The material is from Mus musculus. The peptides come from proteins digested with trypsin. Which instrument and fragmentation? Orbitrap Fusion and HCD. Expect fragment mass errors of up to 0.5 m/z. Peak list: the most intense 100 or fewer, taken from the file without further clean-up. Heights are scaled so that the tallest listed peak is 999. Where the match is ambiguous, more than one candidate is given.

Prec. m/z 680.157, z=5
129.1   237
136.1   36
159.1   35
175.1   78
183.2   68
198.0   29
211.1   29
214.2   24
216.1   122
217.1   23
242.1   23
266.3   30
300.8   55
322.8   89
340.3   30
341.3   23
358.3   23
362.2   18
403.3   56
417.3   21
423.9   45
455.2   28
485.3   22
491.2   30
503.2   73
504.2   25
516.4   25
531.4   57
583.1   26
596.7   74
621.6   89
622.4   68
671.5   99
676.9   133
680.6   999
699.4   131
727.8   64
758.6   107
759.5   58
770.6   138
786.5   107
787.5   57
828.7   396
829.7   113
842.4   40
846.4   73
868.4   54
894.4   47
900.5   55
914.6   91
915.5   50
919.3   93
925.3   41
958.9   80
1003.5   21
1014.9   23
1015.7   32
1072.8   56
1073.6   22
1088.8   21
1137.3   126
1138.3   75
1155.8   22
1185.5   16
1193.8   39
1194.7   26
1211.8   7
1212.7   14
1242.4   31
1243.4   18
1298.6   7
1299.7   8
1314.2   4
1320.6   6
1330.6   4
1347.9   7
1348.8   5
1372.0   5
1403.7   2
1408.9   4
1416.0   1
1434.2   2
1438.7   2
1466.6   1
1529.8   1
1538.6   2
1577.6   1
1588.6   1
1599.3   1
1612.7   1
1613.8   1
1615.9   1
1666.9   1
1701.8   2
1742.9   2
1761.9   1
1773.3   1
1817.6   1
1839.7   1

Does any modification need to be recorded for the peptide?
None to report.

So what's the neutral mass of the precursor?
(m/z − 1.00728) × 5 = 3395.749 Da.

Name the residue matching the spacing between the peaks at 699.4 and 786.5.
Delta = 87.1; match: serine (S) (residue mass 87.0).

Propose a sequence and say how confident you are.
SRGTTPVSKPLEDIEARPDMQLESDLKLDR (99%)

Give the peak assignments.
828.7 y21^3 | 770.6 b21^3 | 676.9 prec-H2O^5 | 699.4 b7 | 1137.3 y19^2 | 216.1 a2 | 786.5 b8 | 919.3 b17^2 | 914.6 b9 | 322.8 y5^2 | 175.1 y1 | 503.2 b5 | 846.4 y7 | 727.8 b20^3 | 759.5 y6 | 531.4 y4 | 787.5 b8 M+1 | 403.3 y3 | 1072.8 y18^2 | 900.5 y23^3 | 300.8 b6^2 | 915.5 b9 M+1 | 423.9 y7^2 | 1193.8 y20^2 | 1242.4 y21^2 | 266.3 y4^2 | 504.2 b5 M+1 | 1014.9 y17^2 | 485.3 b5-H2O | 1088.8 y9